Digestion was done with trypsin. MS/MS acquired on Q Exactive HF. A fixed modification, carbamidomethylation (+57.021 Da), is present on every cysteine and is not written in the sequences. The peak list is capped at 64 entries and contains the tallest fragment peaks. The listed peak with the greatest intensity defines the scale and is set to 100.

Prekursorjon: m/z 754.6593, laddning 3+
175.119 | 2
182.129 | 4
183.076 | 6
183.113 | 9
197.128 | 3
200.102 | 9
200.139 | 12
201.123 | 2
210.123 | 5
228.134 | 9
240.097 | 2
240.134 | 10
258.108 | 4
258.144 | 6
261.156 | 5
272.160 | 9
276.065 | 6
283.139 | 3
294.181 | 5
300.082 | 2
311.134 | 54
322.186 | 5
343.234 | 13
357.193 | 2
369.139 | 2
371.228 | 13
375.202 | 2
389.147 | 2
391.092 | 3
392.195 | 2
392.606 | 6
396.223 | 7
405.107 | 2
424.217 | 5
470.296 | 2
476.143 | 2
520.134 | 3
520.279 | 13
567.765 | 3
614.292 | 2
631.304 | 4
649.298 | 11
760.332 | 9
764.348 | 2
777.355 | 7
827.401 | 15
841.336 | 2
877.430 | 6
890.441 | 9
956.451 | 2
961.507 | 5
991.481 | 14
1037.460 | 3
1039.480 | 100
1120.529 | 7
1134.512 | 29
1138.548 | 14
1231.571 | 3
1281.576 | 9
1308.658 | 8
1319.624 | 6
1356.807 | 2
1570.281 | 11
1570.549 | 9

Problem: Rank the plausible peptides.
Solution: [Gln->pyro-Glu]-QAQIDCDEAQETLQEQMNK (prob. 99%)

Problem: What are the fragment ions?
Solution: b3 = 311.134, y8 = 991.481, y5 = 649.298, y7 = 890.441, y6-NH3 = 760.332, y6 = 777.355, y9 = 1120.529, a4 = 396.223, b2 = 183.076, y11 = 1319.624, b4 = 424.217, y2 = 261.156, a3 = 283.139, DCDE internal = 520.134, DCD internal = 391.092, y10-NH3 = 1231.571, CDE internal = 405.107, y3 = 392.195, CDEA internal = 476.143, IDC internal = 389.147
Probably mixed in: VTGLVPDNVYEFR (2+, m/z 754.89): y1 = 175.119, b2 = 201.123, b3 = 258.144, y2 = 322.186, b4 = 371.228, b5 = 470.296, y4 = 614.292, y6 = 827.401, y8 = 1039.480, y9 = 1138.548, y11 = 1308.658